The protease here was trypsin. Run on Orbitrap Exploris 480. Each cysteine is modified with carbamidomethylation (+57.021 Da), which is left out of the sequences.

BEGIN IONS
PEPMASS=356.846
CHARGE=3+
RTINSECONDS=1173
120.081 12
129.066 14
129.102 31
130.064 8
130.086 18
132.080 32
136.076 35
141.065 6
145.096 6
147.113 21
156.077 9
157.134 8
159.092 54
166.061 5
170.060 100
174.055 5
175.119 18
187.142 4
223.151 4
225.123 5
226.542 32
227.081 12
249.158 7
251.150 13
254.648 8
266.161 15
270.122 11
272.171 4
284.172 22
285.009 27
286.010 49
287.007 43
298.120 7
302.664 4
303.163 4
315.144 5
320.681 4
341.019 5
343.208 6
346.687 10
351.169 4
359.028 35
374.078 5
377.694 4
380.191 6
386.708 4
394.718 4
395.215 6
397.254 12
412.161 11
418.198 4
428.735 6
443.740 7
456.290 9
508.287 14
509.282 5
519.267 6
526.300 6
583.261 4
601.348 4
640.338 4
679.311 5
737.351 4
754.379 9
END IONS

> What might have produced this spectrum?
#1 WGANNEIHK: 99%

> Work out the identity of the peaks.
[(129.102, "y1-H2O"), (130.086, "y1-NH3"), (147.113, "y1"), (159.092, "imm(W)"), (254.648, "y4-H2O++"), (266.161, "y2-H2O"), (284.172, "y2"), (315.144, "b3"), (351.169, "prec-NH3+++"), (377.694, "y6++"), (380.191, "int. EIH"), (397.254, "y3"), (412.161, "b4-NH3"), (508.287, "y4-H2O"), (509.282, "y4-NH3"), (526.300, "y4"), (640.338, "y5"), (737.351, "y6-NH3"), (754.379, "y6")]